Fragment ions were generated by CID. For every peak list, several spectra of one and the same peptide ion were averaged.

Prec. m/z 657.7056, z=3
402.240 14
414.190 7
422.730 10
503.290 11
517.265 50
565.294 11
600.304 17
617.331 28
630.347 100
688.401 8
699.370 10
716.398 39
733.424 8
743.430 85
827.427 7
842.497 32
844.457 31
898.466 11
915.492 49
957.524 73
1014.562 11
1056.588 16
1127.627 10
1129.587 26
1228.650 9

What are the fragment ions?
{"y3+ +NIR": 402.240, "y4+ +D": 517.265, "y5+ +L": 630.347, "y6+ +L": 743.430, "y7+ +V": 842.497, "y8+ +D": 957.524, "y9+ +V": 1056.588, "y10+ +A": 1127.627, "b4+": 503.290, "b5+ +N": 617.331, "b6+ +V": 716.398, "b7+ +Q": 844.457, "b7++": 422.730, "b8+ +A": 915.492, "b9+ +V": 1014.562, "b10+ +D": 1129.587, "b10++": 565.294, "b11+ +V": 1228.650, "b5-NH3+": 600.304, "b6-NH3+": 699.370, "b7-NH3+": 827.427, "b8-NH3+": 898.466, "a6+": 688.401, "int. QAVD": 414.190}

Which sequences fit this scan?
1) KFNLNVQAVDVLLDNIR	0.99

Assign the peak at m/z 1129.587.
The ion b10+ gives the peak at m/z 1129.587; it corresponds to the first 10 residues (KFNLNVQAVD), charge 1+.

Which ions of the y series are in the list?
y3, y4, y5, y6, y7, y8, y9 and y10.